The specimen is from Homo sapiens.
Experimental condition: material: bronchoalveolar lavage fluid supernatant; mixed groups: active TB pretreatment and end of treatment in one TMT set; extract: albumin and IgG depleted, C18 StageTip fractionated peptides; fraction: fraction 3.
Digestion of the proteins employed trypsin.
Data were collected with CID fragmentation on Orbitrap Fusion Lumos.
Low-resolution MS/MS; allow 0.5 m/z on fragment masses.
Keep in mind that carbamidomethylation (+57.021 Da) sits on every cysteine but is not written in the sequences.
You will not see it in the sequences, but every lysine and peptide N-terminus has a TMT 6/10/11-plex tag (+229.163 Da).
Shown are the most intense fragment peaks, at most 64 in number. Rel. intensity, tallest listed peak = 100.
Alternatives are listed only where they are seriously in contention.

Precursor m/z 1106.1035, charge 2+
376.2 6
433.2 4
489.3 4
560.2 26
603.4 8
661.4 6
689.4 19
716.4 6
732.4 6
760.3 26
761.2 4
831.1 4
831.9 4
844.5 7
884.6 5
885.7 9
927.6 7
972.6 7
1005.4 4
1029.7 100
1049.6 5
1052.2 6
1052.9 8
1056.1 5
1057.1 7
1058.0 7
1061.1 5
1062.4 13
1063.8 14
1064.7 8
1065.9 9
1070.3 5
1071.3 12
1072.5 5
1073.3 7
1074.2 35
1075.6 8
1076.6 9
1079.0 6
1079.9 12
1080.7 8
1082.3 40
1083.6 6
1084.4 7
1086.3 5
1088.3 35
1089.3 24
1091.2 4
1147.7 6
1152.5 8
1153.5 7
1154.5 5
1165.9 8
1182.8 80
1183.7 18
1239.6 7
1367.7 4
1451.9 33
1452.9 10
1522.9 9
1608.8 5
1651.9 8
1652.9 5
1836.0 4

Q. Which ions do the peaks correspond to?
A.
y1 376.2
y2 489.3
y3 603.4
y4 716.4
y5 844.5
y6 972.6
y8 1182.8
y11 1451.9
y12 1522.9
y13 1651.9
b3 560.2
b4 689.4
b5 760.3
b8 1029.7
b10 1239.6
b11 1367.7
b13 1608.8
b15 1836.0
a4 661.4
a5 732.4
b5 iso1 761.2
y8 iso1 1183.7
y11 iso1 1452.9
y13 iso1 1652.9

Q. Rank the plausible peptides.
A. SQDEAPGDPIQQLNLK
ID confidence: 99%

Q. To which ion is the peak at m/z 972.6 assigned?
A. The peak at m/z 972.6 belongs to y6, i.e. the last 6 residues (QQLNLK), charge 1+.